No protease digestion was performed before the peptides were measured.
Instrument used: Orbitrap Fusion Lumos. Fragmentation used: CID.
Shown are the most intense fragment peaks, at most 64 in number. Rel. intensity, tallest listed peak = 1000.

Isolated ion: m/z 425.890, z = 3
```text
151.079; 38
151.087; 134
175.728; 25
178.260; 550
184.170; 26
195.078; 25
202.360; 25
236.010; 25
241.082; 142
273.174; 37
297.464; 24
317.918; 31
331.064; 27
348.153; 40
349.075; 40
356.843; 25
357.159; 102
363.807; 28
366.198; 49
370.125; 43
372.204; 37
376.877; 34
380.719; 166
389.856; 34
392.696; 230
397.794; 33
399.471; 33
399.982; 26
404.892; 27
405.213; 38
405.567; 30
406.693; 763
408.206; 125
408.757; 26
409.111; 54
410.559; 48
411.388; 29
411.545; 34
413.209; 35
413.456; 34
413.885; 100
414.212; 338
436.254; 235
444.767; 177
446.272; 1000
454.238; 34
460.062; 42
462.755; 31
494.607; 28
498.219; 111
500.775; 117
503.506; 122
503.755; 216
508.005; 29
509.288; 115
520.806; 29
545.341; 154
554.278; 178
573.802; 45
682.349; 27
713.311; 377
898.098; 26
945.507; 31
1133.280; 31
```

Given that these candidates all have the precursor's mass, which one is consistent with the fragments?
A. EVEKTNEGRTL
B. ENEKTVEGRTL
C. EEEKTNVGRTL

EEEKTNVGRTL, candidate C. Matched b and y ions by option: 2 for A, 2 for B and 6 for C.

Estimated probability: 99%
Peak identities: b_2-H2O (241.082), y_5 2+ (273.174), b_6-H2O 2+ (357.159), b_3-H2O (370.125), y_7-NH3 2+ (372.204), y_7 2+ (380.719), b_7-H2O 2+ (406.693), y_8-NH3 2+ (436.254), y_8 2+ (444.767), y_4 (446.272), b_4-H2O (498.219), y_9-NH3 2+ (500.775), y_9 2+ (509.288), y_5 (545.341), b_6-H2O (713.311)